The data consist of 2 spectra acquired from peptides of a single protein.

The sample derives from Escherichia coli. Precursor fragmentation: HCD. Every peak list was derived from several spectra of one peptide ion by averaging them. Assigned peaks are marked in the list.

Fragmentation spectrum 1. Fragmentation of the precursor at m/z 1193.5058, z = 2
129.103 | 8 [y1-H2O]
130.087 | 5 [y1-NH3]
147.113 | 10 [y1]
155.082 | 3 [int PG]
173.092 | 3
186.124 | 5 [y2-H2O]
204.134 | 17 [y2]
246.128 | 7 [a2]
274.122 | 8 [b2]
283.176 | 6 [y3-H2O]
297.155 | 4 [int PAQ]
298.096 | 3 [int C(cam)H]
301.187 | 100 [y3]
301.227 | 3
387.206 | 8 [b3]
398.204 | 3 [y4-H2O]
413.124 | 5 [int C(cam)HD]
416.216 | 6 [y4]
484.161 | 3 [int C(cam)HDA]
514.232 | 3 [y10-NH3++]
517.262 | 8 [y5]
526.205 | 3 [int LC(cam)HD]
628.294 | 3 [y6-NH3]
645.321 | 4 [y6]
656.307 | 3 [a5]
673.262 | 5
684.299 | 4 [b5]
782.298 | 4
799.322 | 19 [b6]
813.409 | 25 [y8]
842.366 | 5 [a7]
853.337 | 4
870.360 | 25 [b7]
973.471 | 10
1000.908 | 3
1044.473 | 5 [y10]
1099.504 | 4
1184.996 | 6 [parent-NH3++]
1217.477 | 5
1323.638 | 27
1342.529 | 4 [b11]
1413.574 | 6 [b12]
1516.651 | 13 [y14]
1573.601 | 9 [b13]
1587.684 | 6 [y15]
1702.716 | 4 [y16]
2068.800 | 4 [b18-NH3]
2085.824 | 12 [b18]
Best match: C(cam)LLC(cam)HDAPC(cam)SQAC(cam)PAQTDPGK (prob. 99%)

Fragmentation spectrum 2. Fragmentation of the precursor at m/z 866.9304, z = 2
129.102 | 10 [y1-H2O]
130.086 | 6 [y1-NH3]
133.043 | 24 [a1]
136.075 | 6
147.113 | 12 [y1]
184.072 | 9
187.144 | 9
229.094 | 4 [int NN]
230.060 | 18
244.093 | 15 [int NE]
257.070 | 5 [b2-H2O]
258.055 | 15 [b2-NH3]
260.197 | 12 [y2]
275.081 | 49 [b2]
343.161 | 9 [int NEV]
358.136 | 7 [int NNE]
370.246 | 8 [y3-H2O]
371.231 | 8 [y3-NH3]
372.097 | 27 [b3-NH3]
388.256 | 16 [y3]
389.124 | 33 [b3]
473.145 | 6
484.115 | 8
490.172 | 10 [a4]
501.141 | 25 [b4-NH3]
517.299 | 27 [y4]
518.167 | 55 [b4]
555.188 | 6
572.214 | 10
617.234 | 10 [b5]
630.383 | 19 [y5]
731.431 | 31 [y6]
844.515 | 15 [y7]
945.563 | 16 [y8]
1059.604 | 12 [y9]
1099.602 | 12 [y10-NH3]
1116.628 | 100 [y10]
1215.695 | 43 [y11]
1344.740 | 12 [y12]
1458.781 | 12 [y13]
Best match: C(cam)NNEVGNTLTLEQLK (prob. 99%)

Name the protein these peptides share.
NAD-dependent dihydropyrimidine dehydrogenase subunit PreT (preT, P76440).

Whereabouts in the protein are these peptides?
CLLCHDAPCSQACPAQTDPGK (26-46), CNNEVGNTLTLEQLK (193-207).

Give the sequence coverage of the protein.
The sequence coverage is 36 of 412 residues, equal to 9%.